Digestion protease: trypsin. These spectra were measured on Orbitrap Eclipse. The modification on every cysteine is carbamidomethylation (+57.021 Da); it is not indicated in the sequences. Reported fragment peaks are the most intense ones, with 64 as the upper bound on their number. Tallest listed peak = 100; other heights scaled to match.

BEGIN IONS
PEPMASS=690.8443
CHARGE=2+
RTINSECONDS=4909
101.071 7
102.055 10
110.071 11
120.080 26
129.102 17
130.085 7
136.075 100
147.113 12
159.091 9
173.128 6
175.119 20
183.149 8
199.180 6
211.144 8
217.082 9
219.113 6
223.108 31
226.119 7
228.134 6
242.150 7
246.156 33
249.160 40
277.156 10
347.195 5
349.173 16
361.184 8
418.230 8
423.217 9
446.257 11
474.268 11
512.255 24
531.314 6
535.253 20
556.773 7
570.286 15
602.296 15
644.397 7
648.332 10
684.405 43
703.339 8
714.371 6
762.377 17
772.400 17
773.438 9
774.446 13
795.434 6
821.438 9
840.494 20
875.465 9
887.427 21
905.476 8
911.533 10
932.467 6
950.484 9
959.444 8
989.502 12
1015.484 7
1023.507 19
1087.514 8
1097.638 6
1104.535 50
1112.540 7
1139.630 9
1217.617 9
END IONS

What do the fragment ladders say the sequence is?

The precursor has m/z 690.8443 and charge 2+, which gives a neutral mass of 1379.674 Da.

Here is the y series, read from the C-terminus and starting from water plus a proton (19.018):
y1 147.113: +128.095 = K
y3 349.173: +202.060 = a gap that could be A + M, or D + S
y4 535.253: +186.080 = W
y5 648.332: +113.079 = L/I
y6 762.377: +114.045 = N
y7 875.465: +113.088 = L/I
y8 989.502: +114.037 = N
y9 1104.535: +115.033 = D
y10 1217.617: +113.082 = L/I
Interval from the last y ion to the full peptide (MH+): 163.06 = Y

Sequence with mass gaps: YLDNLNLW{202.060}K. L is written for L/I.

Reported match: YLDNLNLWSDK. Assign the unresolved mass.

- SD: calculated 202.059, observed 202.060
The whole peptide comes to 1379.672 Da, against 1379.674 measured.

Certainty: high, 99%
Fragment matches: y1-H2O (129.102) | y1-NH3 (130.085) | immonium Y (136.075) | y1 (147.113) | immonium W (159.091) | a2 (249.160) | b2 (277.156) | y3 (349.173) | y4 (535.253) | y5 (648.332) | y6 (762.377) | y7 (875.465) | y8 (989.502) | b8-NH3 (1015.484) | y9-NH3 (1087.514) | y9 (1104.535) | y10 (1217.617)